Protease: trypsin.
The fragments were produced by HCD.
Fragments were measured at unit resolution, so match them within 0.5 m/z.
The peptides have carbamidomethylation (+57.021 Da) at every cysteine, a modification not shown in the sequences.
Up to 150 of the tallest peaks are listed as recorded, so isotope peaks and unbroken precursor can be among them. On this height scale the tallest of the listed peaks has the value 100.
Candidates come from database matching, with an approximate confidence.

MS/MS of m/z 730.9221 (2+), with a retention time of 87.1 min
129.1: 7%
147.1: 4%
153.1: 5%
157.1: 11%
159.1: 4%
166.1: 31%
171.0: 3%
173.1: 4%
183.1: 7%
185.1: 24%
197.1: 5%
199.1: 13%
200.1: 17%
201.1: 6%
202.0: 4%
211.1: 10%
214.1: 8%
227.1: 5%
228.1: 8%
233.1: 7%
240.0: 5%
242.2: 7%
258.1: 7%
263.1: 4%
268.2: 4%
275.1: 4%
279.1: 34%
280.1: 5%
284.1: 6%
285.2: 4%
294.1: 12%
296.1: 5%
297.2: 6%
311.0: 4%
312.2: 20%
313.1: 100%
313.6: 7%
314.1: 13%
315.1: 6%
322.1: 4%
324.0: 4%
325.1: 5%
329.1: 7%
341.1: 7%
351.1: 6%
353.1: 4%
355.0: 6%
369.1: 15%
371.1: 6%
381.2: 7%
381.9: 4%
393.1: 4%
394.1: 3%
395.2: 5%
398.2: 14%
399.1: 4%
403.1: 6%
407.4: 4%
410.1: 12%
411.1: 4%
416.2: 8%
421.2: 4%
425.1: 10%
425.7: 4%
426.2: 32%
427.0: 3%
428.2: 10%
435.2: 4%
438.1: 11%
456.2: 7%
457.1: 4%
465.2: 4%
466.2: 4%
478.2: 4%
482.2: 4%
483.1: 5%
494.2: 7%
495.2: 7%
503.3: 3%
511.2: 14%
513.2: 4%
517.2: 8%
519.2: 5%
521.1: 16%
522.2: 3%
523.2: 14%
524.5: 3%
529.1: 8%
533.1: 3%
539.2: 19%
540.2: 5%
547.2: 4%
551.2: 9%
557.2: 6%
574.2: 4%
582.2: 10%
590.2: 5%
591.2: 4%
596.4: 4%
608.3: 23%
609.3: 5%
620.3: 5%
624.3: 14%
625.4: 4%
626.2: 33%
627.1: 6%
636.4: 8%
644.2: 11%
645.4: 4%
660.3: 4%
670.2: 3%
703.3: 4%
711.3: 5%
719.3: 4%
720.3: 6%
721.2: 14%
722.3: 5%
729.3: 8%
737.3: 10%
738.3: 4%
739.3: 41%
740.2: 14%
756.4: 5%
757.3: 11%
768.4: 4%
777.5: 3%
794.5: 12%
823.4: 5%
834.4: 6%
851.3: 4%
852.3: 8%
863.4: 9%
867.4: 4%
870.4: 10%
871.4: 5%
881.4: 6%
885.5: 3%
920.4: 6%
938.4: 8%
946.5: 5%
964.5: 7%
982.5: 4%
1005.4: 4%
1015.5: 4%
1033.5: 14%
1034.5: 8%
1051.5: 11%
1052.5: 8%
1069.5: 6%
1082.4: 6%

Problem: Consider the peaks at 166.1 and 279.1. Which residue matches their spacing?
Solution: The distance between the peaks is 113.0, which fits the residue mass of leucine or isoleucine (L/I), 113.1.

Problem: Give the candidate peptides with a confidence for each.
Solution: IAQLPLTGSTSIIF
Est. probability: 99%
Next best: none in contention

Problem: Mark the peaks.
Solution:
- 157.1: a2
- 166.1: y1
- 185.1: b2
- 279.1: y2
- 296.1: b3-NH3
- 313.1: b3
- 398.2: a4
- 426.2: b4
- 427.0: b4 isotope
- 523.2: b5
- 636.4: b6
- 737.3: b7
- 738.3: b7 isotope
- 794.5: b8
- 863.4: b9-H2O
- 938.4: y9
- 964.5: b10-H2O
- 982.5: b10
- 1051.5: b11-H2O
- 1069.5: b11